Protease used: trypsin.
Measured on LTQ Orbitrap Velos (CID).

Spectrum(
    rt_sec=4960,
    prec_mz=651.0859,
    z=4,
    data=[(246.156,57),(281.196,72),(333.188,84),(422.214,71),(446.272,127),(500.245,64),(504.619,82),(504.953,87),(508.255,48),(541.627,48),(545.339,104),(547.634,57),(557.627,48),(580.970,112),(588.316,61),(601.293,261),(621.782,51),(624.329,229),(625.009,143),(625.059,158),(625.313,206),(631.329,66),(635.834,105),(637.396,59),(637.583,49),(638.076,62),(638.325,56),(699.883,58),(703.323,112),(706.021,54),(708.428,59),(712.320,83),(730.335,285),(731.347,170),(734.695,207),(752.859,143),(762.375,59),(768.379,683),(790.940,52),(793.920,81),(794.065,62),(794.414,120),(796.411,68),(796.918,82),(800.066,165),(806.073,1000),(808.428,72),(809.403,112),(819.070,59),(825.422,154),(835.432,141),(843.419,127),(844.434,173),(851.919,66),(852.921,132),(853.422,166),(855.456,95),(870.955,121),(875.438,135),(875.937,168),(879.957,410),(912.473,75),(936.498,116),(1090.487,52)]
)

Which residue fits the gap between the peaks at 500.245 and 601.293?
A residue mass of 101.048, that of threonine (T), matches the observed gap of 101.048.

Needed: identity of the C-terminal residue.
K (lysine).

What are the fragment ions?
500.245,y4
601.293,y5
730.335,y6
843.419,y7
422.214,y7++
508.255,y9++
635.834,y12++
699.883,y13++
504.619,y14+++
547.634,y15+++
624.329,y17+++
734.695,y20+++
768.379,y21+++
806.073,y22+++
1090.487,b10
793.920,b15++
844.434,b16++
879.957,b17++
936.498,b18++
819.070,b23+++
712.320,y6-H2O
281.196,b3-H2O
835.432,b16-H2O++
870.955,b17-H2O++
504.953,y14+++ isotope

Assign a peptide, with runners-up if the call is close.
- GKLTSEDTEELKAALTALQ[+0.9840]TESHK [confident]

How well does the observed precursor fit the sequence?
From the calculated m/z, 651.0868, an error of -1.4 ppm follows.

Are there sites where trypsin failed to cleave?
Yes, 2; the enzyme did not cut after K2 and K12.